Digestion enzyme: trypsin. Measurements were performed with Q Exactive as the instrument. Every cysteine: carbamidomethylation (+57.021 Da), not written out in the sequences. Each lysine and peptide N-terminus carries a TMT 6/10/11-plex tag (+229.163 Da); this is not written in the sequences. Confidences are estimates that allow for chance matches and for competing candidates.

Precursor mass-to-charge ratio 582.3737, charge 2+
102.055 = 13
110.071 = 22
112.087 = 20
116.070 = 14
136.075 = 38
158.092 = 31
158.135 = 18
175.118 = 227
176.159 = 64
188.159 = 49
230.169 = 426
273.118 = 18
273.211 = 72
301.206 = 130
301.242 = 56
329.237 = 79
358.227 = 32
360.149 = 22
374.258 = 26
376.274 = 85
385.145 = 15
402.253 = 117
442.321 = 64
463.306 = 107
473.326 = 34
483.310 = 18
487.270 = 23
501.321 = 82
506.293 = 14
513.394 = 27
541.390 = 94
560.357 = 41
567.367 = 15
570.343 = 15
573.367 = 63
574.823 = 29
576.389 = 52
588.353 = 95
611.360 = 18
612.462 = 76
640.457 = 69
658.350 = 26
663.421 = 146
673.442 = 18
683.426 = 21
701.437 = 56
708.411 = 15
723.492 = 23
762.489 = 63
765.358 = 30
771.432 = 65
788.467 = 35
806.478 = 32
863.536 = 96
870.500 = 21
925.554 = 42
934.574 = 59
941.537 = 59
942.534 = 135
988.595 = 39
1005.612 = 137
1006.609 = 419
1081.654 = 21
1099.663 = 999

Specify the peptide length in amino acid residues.
7 residues.

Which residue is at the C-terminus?
K, that is, lysine.

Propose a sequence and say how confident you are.
ATVSLSK
Estimated confidence: 99%

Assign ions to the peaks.
tag ion	230.17
y4	663.42
b1	301.21
b2	402.25
y2	463.31
y6	863.54
b4	588.35
y1	376.27
b3	501.32
a1	273.21
y5	762.49
prec-H2O²⁺	573.37
b5	701.44
y3	576.39
a4	560.36
b6	788.47
a3	473.33
a2	374.26
b5-H2O	683.43
a5	673.44
b3-H2O	483.31
b4-H2O	570.34

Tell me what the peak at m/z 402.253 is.
Peak at m/z 402.253, assigned b2: the first 2 residues (AT), charge 1+.

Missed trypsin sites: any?
Zero.